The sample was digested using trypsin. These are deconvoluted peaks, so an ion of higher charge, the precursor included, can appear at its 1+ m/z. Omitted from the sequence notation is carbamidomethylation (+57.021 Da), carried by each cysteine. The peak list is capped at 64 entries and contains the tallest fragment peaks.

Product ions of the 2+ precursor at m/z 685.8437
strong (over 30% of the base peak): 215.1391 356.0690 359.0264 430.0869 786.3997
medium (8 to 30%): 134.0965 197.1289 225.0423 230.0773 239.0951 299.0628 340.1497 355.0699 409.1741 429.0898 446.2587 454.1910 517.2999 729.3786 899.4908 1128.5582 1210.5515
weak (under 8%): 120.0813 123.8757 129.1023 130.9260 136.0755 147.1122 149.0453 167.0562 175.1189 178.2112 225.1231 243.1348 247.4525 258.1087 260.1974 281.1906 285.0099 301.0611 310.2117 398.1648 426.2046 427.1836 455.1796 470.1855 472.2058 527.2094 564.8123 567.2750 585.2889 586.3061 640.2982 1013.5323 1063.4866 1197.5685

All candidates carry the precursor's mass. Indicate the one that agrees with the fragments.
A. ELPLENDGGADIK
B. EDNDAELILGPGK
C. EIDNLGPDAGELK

Candidate C, EIDNLGPDAGELK.

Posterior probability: 99%
Identified fragments:
y8 786.3997
a2 215.1391
y7 729.3786
y11 1128.5582
y5 517.2999
y9 899.4908
b3-H2O 340.1497
internal DN 230.0773
b4-H2O 454.1910
y4 446.2587
y2 260.1974
y10 1013.5323
y1-H2O 129.1023
b5-H2O 567.2750
b4 472.2058
b2-H2O 225.1231
b4-NH3 455.1796
y1 147.1122
b5 585.2889
b2 243.1348
internal AGE 258.1087